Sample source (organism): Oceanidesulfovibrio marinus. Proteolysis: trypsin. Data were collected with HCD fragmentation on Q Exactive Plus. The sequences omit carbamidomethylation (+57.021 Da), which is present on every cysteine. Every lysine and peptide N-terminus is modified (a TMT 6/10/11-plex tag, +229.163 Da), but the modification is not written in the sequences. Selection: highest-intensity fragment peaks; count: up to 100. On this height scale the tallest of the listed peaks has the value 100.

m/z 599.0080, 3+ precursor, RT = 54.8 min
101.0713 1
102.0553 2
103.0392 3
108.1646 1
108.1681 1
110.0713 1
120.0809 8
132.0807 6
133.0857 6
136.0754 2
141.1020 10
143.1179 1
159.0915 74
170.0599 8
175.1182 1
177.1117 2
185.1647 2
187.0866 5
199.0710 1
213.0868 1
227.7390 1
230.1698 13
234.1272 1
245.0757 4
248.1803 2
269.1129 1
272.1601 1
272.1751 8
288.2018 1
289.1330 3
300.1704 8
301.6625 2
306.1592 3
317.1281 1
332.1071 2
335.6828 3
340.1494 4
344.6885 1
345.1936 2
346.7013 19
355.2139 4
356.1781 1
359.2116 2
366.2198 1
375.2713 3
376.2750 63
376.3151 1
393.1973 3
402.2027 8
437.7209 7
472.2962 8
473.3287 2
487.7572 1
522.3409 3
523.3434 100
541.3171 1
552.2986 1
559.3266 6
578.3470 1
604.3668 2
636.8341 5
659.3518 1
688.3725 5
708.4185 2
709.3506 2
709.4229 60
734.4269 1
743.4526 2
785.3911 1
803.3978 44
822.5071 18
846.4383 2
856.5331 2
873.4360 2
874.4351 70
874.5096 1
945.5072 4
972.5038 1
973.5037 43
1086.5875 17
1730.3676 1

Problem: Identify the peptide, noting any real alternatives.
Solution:
  ELSQ[Deamidated]DAVLWFK 0.99

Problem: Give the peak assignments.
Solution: 102.0553 is E immonium; 120.0809 is F immonium; 159.0915 is W immonium; 230.1698 is cleaved tag; 245.0757 is internal Q[Deamidated]D; 272.1751 is internal LW-CO; 300.1704 is internal LW; 332.1071 is internal SQ[Deamidated]D; 346.7013 is y3-NH3(2+); 355.2139 is y3(2+); 359.2116 is b1; 376.2750 is y1; 472.2962 is b2; 523.3434 is y2; 541.3171 is b3-H2O; 559.3266 is b3; 688.3725 is b4; 709.4229 is y3; 785.3911 is b5-H2O; 803.3978 is b5; 822.5071 is y4; 846.4383 is a6; 874.4351 is b6; 945.5072 is a7; 973.5037 is b7; 1086.5875 is b8

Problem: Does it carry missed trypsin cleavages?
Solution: It has none.